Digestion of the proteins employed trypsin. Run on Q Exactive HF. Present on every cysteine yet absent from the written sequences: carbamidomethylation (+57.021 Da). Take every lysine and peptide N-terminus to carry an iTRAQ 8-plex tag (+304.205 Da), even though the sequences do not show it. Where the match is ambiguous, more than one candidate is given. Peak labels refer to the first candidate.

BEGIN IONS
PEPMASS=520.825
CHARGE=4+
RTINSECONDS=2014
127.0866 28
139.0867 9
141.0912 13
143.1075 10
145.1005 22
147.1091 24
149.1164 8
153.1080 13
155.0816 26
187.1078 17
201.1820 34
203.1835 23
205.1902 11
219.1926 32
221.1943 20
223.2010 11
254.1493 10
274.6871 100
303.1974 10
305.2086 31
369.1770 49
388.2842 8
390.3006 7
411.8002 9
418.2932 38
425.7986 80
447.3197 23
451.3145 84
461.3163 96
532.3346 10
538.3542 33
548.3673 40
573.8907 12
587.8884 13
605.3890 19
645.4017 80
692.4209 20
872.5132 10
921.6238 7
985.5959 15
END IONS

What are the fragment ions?
274.69 -> y2++, 461.32 -> b3++, 451.31 -> y1, 645.40 -> b7++, 425.80 -> b2++, 369.18 -> int PGVD, 548.37 -> y2, 418.29 -> b1, 538.35 -> b5++, 305.21 -> tag ion, 127.09 -> int PG-CO, 155.08 -> int PG, 692.42 -> y4, 605.39 -> y3, 187.11 -> int VS, 587.89 -> b6++, 303.20 -> y3++, 254.15 -> int PGV, 390.30 -> a1, 921.62 -> b3

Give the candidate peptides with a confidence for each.
IKAPGVDVSGPK
Estimated confidence: almost certain, 99%
Could also be: nothing close

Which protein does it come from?
AHNAK nucleoprotein (AHNAK, A0A452EQJ4), residues 4685 to 4696.